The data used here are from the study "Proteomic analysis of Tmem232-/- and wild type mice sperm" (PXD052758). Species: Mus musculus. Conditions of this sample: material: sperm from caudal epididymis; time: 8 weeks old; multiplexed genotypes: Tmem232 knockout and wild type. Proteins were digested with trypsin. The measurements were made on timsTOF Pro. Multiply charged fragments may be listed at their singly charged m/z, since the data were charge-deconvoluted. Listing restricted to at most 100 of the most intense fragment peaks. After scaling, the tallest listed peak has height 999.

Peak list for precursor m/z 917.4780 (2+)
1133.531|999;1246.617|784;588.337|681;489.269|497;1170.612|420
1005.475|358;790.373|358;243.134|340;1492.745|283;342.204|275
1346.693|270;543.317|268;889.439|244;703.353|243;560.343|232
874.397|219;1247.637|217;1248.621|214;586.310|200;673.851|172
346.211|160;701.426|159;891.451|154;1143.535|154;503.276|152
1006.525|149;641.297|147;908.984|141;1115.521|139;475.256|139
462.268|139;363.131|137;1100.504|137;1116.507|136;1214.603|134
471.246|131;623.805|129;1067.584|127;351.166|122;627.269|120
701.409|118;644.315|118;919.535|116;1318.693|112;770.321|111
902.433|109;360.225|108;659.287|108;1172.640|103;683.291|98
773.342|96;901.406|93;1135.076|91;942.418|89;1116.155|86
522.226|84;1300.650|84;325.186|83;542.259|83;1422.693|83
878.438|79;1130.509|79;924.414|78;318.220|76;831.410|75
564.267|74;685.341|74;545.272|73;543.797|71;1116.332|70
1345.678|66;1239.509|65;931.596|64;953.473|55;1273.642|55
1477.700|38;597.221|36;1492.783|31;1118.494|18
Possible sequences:
* EIVFVIQSQSNSFHAK - confident, 98%
Calculated monoisotopic mass: 1832.9421 Da | Error: -0.4 ppm | Cleavages seen: 8 of 15 | From protein: Beta-1,3-glucosyltransferase (B3glct, Q8BHT6) | Observed mass: 1832.941 Da | Order not shown by the fragments: E1-I2, S8-Q9, N11-K16
Interpreted peaks:
y10	1133.531
y11	1246.617
b5	588.337
b4	489.269
y9	1005.475
y7	790.373
b2	243.134
y13	1492.745
b3	342.204
y6	703.353
a5	560.343
int. VFV	346.211
b6	701.426
y10-H2O	1115.521
y10-NH3	1116.507
y11++	623.805
int. IVF	360.225
y7-NH3	773.342
y8-NH3	901.406
y6-H2O	685.341
y12	1345.678